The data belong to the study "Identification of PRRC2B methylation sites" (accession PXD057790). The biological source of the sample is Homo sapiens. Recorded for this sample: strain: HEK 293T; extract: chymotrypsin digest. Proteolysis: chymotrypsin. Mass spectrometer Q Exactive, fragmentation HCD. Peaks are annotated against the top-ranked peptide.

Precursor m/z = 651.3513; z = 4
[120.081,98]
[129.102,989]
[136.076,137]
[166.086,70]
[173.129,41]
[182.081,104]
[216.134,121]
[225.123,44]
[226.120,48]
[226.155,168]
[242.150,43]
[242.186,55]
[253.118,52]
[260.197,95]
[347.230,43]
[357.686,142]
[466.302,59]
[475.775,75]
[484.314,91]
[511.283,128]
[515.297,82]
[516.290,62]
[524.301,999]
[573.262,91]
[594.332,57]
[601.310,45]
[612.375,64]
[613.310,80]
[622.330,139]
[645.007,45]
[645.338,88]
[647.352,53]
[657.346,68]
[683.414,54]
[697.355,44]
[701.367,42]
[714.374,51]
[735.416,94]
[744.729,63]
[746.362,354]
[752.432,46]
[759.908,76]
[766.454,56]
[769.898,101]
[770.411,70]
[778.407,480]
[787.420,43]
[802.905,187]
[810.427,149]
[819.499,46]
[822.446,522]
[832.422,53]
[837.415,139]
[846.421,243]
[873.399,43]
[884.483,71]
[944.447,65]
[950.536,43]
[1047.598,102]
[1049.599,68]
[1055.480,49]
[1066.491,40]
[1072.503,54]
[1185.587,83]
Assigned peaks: 166.086 y1+, 622.330 y5+, 735.416 y6+, 822.446 y7+, 950.536 y8+, 475.775 y8++, 1047.598 y9+, 524.301 y9++, 759.908 y13++, 810.427 y14++, 744.729 y20+++, 787.420 y21+++, 484.314 b4+, 612.375 b5+, 683.414 b6+, 884.483 b8+, 778.407 b14++, 515.297 y9-H2O++, 225.123 b2-H2O+, 466.302 b4-H2O+, 752.432 b7-H2O+, 769.898 b14-NH3++, 216.134 int KS, 226.155 int PK, 242.150 int LQ, 242.186 int LK, 120.081 imm(F)
Sequences that fit:
  (+42.01)-SLKLQASNVTNKNDPKSINSRVF	very strong
PTMs: acetylation on the N-terminus | Elemental formula: C112H188N34O37 | Theoretical neutral mass: 2601.3875 Da | Matched intensity: 49% | Cleavages seen: 14 of 22 | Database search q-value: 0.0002 | Protein: RNA-binding protein Raly (RALY, Q9UKM9) | Residues the ladder does not order: S1-L2, S7-N8, N11-D14, N19-V22